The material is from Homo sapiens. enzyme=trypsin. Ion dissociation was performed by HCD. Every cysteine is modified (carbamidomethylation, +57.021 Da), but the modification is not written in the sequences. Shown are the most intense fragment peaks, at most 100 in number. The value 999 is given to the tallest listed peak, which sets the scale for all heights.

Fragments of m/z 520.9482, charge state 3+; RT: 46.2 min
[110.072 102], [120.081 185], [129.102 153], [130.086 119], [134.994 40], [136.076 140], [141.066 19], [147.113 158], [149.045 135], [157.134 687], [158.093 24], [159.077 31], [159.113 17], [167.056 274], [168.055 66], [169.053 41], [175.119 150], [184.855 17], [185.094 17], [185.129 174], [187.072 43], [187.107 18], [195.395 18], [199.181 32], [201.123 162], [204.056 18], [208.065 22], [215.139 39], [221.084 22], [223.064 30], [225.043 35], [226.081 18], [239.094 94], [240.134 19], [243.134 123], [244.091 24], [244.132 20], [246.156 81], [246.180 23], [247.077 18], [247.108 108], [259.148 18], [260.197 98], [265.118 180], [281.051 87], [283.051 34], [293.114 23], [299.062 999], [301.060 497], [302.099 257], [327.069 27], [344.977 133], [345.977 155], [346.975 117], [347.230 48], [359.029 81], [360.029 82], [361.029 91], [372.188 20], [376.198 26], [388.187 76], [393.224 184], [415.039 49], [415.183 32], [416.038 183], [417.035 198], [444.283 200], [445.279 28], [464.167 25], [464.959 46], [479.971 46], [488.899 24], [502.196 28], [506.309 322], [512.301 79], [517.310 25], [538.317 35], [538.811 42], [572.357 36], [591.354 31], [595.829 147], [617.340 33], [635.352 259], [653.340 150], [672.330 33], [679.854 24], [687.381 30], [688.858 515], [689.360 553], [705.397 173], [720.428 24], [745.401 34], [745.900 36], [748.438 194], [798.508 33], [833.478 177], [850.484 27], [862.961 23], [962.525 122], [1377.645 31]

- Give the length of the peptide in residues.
  14 residues long.

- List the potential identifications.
  1) ALADDLEKNFPSLK | 99%

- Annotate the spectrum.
  immonium F = 120.081, y_1-18 = 129.102, y_1-17 = 130.086, y_1 = 147.113, a_2 = 157.134, b_2 = 185.129, y_2 = 260.197, internal ADD = 302.099, y_3 = 347.230, internal EKN = 372.188, internal LADD = 415.183, y_4 = 444.283, y_9^2 = 538.317, y_5 = 591.354, y_10^2 = 595.829, y_11^2 = 653.340, y_12-18^2 = 679.854, y_6-18 = 687.381, y_12^2 = 688.858, y_12^2 M+1 = 689.360, y_6 = 705.397, y_13^2 = 745.401, y_13^2 M+1 = 745.900, y_8 = 962.525

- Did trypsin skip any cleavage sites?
  Yes: after K8 (1 in all).

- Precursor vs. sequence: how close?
  theoretical_mz=520.9471; error=+2.1 ppm.

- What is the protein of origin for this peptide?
  Protein SAAL1 (SAAL1, Q96ER3), residues 458 to 471.